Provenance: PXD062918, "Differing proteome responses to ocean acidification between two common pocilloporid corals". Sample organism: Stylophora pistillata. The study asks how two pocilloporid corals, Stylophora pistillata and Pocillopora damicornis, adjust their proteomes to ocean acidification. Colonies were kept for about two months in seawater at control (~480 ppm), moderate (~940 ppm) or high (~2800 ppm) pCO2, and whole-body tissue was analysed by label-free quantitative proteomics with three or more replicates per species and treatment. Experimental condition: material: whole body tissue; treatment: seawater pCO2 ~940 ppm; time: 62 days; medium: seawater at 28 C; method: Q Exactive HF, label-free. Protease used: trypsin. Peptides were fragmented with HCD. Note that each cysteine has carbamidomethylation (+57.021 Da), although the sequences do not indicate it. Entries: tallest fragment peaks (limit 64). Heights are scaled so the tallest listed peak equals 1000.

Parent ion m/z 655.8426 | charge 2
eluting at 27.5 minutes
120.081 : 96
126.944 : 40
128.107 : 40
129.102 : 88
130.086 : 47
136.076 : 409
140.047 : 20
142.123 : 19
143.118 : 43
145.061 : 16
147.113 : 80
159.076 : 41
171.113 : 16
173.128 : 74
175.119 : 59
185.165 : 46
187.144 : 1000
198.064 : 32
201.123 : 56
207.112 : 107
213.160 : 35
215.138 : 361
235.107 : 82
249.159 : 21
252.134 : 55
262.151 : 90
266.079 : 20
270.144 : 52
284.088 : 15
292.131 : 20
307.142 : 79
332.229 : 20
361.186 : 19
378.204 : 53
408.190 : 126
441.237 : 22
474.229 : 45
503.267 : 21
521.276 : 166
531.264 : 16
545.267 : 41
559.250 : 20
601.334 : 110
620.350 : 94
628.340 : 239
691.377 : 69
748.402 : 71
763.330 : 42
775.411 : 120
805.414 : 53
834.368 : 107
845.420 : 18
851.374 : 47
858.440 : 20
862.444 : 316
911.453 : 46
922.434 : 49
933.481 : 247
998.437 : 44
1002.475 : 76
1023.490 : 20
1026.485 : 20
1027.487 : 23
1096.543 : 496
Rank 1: TIYAGNAVLTCK (confidence 0.99)
PTMs: only the fixed ones | Formula: C57H95N15O18S | Calculated monoisotopic mass: 1309.6700 Da | Precursor error: +0.5 ppm | Cleavages seen: 9 of 11 | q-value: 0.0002 | Source protein: Electron transfer flavoprotein subunit alpha (ETFA, A0A2B4SKI5) | Protein's organism: Stylophora pistillata | Residues whose order the peaks leave open: T1-I2, A7-V8
Peaks accounted for: 187.144 (a2), 1096.543 (y10), 136.076 (imm(Y)), 215.138 (b2), 862.444 (y8), 933.481 (y9), 521.276 (y4), 408.190 (y3), 207.112 (int. YA-28), 129.102 (y1-18), 235.107 (int. YA), 147.113 (y1), 307.142 (y2), 691.377 (y6), 805.414 (y7), 378.204 (b3), 130.086 (y1-17), 185.165 (int. VL-28), 143.118 (int. AV-28), 213.160 (int. VL), 503.267 (y4-18), 292.131 (int. YAG), 845.420 (y8-17), 171.113 (int. AV)